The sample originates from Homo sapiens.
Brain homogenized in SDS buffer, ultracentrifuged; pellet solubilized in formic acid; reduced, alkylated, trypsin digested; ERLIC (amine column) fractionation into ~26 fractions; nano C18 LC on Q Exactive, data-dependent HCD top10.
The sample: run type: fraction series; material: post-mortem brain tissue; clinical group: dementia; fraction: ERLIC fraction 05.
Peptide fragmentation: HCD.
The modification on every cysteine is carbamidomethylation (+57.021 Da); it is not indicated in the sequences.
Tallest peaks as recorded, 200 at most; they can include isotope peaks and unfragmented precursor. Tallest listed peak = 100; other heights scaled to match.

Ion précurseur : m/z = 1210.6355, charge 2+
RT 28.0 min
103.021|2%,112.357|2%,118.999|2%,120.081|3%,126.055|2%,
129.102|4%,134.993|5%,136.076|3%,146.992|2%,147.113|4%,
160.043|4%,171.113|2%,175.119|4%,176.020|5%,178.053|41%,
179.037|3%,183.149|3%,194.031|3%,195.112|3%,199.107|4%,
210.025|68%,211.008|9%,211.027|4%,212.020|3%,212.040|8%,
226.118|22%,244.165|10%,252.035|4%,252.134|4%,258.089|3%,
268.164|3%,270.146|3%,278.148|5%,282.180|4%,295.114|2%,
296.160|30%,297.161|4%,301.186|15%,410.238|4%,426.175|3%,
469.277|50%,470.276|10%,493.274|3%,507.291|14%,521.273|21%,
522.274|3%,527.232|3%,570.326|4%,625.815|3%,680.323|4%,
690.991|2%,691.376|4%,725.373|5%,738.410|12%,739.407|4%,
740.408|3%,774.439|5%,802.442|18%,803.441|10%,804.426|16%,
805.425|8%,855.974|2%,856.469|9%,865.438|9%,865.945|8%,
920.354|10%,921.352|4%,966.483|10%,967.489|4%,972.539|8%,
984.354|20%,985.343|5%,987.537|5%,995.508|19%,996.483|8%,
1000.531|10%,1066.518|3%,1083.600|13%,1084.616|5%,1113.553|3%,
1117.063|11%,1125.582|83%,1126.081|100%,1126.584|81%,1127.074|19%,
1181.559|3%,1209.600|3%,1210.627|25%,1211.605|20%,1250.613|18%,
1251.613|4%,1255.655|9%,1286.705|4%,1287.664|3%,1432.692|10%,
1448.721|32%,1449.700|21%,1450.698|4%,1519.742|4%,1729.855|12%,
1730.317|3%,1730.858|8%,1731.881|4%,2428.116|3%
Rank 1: AVPPTPQPLAPTPSAPCPATPAGPK (secure, 99%)
Molecular formula: C109H174N28O32S
Theoretical neutral mass: 2419.2570 Da
Mass error: -0.2 ppm
Explained intensity: 56%
Species: Homo sapiens
Ions assigned:
| m/z | ion |
|---|---|
| 129.102 | y1-H2O |
| 147.113 | y1 |
| 171.113 | b2 |
| 226.118 | internal PAG |
| 244.165 | y2 |
| 252.134 | internal APT-H2O |
| 268.164 | b3 |
| 270.146 | internal APT |
| 278.148 | internal PPT-H2O |
| 282.180 | internal PLA |
| 296.160 | internal PPT |
| 297.161 | internal PPT 13C |
| 301.186 | y3 |
| 410.238 | internal QPLA |
| 469.277 | y5 |
| 470.276 | y5 13C |
| 507.291 | internal PQPLA |
| 521.273 | internal PPTPQ |
| 522.274 | internal PPTPQ 13C |
| 570.326 | y6 |
| 625.815 | y13++ |
| 691.376 | b7 |
| 738.410 | y8 |
| 739.407 | y8 13C |
| 740.408 | y8 13C2 |
| 865.438 | y18++ |
| 865.945 | y18++ 13C |
| 972.539 | b10 |
| 995.508 | y10 |
| 1066.518 | y11 |
| 1117.063 | y23-NH3++ |
| 1125.582 | y23++ |
| 1126.081 | y23++ 13C |
| 1126.584 | y23++ 13C2 |
| 1210.627 | parent++ |
| 1250.613 | y13 |
| 1251.613 | y13 13C |
| 1448.721 | y15 |
| 1519.742 | y16 |